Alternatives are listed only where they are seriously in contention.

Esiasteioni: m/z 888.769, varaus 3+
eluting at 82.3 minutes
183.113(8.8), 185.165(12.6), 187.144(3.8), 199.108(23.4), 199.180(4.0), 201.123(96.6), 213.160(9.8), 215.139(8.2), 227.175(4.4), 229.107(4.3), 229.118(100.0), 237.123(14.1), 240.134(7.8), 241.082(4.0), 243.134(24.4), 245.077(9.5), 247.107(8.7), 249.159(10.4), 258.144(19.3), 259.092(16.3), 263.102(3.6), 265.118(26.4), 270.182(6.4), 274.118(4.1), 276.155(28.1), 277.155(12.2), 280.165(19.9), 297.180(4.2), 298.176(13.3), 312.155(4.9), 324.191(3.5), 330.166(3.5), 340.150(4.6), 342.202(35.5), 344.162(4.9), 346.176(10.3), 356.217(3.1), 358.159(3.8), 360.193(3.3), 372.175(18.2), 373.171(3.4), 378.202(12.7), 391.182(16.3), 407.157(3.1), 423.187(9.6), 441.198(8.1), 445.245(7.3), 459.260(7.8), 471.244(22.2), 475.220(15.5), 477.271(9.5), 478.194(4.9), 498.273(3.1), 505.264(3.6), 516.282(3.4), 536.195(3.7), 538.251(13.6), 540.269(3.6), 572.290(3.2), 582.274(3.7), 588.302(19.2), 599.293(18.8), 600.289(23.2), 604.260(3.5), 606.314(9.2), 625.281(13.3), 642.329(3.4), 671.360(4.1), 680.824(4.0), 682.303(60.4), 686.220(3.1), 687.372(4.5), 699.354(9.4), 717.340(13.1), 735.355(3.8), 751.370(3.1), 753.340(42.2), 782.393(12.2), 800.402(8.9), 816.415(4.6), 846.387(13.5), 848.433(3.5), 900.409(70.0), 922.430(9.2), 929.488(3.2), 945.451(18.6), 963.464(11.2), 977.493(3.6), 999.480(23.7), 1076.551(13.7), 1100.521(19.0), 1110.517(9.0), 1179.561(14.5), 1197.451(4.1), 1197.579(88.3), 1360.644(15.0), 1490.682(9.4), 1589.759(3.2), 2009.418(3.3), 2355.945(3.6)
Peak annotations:
int. LV-28: 185.165
int. PT: 199.108
int. LL-28: 199.180
a(2): 201.123
int. LV: 213.160
int. LE-28: 215.139
int. LL: 227.175
b(2): 229.118
int. TY-28: 237.123
int. EE-18: 241.082
int. LE: 243.134
int. DE: 245.077
int. TY-18: 247.107
int. YL-28: 249.159
y(2)-18: 258.144
int. EE: 259.092
int. FD: 263.102
int. TY: 265.118
y(2): 276.155
int. YL: 277.155
int. PTV-18: 280.165
int. PTV: 298.176
int. EVT-18: 312.155
b(3)-18: 324.191
int. EVT: 330.166
int. EEV-18: 340.150
b(3): 342.202
int. LLE: 356.217
int. EEV: 358.159
int. TYL-18: 360.193
int. LEE: 372.175
y(3)-18: 373.171
int. TYL: 378.202
y(3): 391.182
int. GSFD: 407.157
int. PTVF: 445.245
b(4): 471.244
int. VTYL: 477.271
int. YLVE: 505.264
int. PTVFA: 516.282
y(4): 538.251
a(5): 572.290
b(5)-18: 582.274
y(11)^2+: 599.293
b(5): 600.289
y(5): 625.281
a(6): 671.360
y(12)^2+: 680.824
y(6): 682.303
b(6): 699.354
y(7): 753.340
b(7)-18: 782.393
b(7): 800.402
y(8): 900.409
b(8)-18: 945.451
b(8): 963.464
y(9): 999.480
b(9): 1076.551
y(10): 1100.521
y(11)-18: 1179.561
y(11): 1197.579
y(12): 1360.644
Top hit: DLLEEVTYLVEYPTVFAGSFDEK 99%
Chemical formula: C124H182N24O41
Calculated mass: 2663.2894 Da
Intensity explained: 82%
Bond coverage: 19 of 22
Residues whose order the peaks leave open: D1-L2, V10-E11, E22-K23

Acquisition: The digestion used trypsin. The instrument in this experiment was Q Exactive; ions were fragmented by HCD.